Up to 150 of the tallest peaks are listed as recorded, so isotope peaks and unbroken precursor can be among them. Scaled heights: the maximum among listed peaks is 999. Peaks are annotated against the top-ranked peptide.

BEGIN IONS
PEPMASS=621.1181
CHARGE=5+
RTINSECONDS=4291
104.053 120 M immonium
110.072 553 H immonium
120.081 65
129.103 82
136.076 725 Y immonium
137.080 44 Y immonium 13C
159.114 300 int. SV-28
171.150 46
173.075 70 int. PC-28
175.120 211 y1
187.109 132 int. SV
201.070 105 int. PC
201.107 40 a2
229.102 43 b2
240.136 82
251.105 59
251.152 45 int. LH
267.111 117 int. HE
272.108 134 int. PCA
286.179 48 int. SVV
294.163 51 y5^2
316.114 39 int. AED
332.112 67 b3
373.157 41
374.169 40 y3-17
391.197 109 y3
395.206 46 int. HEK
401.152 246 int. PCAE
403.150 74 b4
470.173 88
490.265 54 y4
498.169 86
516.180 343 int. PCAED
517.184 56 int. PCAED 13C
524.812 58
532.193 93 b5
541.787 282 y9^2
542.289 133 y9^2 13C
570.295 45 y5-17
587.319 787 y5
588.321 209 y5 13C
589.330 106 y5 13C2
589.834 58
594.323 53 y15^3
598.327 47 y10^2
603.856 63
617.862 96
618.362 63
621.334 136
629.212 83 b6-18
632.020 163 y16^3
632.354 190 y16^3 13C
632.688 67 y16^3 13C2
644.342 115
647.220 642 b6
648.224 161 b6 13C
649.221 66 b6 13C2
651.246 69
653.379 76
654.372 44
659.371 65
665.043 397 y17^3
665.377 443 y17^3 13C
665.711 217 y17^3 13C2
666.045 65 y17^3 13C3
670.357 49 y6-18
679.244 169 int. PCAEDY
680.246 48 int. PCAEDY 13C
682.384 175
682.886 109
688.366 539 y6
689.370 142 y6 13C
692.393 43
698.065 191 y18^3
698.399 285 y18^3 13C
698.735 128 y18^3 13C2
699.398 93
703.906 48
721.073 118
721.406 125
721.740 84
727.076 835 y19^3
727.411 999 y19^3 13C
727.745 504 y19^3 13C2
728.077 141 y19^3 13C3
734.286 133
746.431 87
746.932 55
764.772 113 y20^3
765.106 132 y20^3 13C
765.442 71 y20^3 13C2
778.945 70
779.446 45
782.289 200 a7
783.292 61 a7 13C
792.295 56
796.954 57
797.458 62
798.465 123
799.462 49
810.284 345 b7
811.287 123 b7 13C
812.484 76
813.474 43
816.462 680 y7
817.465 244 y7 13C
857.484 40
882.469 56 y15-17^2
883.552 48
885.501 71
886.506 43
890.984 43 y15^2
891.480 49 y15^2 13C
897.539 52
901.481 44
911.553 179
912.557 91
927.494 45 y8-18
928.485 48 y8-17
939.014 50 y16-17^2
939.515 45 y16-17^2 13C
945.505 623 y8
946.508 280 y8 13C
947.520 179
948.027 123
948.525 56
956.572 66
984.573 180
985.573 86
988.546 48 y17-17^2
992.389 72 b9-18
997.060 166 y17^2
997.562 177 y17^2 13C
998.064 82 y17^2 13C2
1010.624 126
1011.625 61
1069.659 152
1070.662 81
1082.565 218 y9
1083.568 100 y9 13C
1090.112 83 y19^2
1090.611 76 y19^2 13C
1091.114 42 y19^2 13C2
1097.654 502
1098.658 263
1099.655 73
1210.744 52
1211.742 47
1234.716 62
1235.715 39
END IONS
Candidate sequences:
- MPCAEDYLSVVLNRLCVLHEKTPVSER, probability 99%
PTMs: none
Chemical formula: C134H221N37O41S3
Precursor mass error: +1.1 ppm
Intensity explained: 74%
Bonds covered: 20 of 26
Protein: Albumin (ALB, A0A6J2DJK1)
Neutral mass: 3100.554 Da
Residues the ladder does not order: M1-P2, N13-V17, S25-E26

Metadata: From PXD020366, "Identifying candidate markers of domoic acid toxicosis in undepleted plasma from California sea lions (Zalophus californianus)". The material is from Zalophus californianus. Conditions of this sample: material: plasma, undepleted. Proteins were digested with trypsin. The mass spectrometer was Orbitrap Fusion Lumos.